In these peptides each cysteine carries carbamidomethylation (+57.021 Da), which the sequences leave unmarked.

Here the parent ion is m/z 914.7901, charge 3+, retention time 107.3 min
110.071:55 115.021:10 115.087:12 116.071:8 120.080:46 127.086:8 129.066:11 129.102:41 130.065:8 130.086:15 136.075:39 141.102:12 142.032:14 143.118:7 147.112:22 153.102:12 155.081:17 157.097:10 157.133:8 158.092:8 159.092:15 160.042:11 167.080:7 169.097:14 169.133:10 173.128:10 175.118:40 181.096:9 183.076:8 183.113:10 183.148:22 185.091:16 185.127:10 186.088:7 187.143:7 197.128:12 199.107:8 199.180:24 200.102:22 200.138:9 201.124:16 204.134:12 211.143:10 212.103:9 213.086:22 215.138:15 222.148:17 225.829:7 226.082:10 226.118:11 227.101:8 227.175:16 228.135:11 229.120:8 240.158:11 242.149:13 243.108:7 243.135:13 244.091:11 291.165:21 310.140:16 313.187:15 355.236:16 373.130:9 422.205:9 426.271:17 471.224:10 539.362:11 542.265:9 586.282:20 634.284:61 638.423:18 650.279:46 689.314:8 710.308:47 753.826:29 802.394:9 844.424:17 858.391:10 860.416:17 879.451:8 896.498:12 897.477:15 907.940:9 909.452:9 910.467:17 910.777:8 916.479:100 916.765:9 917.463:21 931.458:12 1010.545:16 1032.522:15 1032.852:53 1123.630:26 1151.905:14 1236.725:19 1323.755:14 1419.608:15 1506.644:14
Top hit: LLQALVEENIISPM(+15.99)EDSPIPDMSGK, 0.99
Modifications: oxidation on M14; Molecular formula: C118H196N28O42S2; Monoisotopic mass: 2741.3503 Da; Precursor mass error: -0.7 ppm; Intensity explained: 31%
Matched peaks: 129.102: y1-H2O; 130.086: y1-NH3; 147.112: y1; 199.180: a2; 204.134: y2; 227.175: b2; 291.165: y3; 313.187: int(LQA); 355.236: b3; 422.205: y4; 426.271: b4; 539.362: b5; 634.284: y6; 638.423: b6; 710.308: y13++; 753.826: y14++; 844.424: y8; 858.391: y16-NH3++; 896.498: b8; 931.458: y9; 1010.545: b9; 1123.630: b10; 1236.725: b11; 1323.755: b12; 1419.608: y13; 1506.644: y14

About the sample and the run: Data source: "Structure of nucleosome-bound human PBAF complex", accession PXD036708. The biological source of the sample is Homo sapiens. Sample conditions: strain: Expi293F; material: purified recombinant PBAF complex bound to acetylated nucleosome; treatment: DSS cross-linking with ADP-BeF3. Cleaved with trypsin. The instrument in this experiment was Q Exactive; ions were fragmented by HCD.